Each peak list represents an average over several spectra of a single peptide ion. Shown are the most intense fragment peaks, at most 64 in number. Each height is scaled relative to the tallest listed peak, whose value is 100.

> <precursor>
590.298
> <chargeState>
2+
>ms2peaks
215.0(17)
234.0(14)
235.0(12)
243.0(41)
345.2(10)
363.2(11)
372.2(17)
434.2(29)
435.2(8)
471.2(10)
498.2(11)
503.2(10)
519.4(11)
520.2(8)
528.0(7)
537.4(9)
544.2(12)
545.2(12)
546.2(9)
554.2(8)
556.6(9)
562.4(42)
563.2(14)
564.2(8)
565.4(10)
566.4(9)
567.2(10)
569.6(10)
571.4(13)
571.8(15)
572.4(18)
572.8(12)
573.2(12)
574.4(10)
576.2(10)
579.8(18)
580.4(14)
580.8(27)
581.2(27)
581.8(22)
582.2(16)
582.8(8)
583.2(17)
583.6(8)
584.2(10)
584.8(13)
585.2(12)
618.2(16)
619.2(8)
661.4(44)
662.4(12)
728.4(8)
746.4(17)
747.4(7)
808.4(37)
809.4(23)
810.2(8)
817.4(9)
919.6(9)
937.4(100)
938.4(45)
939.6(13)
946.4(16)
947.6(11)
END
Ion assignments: 234.0 is y2, 363.2 is y3, 434.2 is y4, 562.4 is y5, 661.4 is y6, 808.4 is y7, 937.4 is y8, 243.0 is b2, 372.2 is b3, 519.4 is b4, 618.2 is b5, 746.4 is b6, 817.4 is b7, 946.4 is b8, 345.2 is y3-H2O, 728.4 is b6-H2O, 215.0 is a2, 581.2 is parent-H2O++, 435.2 is y4 M+1, 619.2 is b5 M+1, 662.4 is y6 M+1, 747.4 is b6 M+1, 809.4 is y7 M+1, 938.4 is y8 M+1, 947.6 is b8 M+1
Interpretation: LEEFVQAESK
How sure: very strong, 99%
Mods: none
Formula: C52H82N12O19
Matched intensity: 56%
Backbone bonds with an ion: 7 of 9
Residues the ladder does not order: L1-E2, S9-K10

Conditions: The biological material was derived from Danio rerio. Fragmentation used: CID. MS2 resolution: low (0.5 m/z tolerance).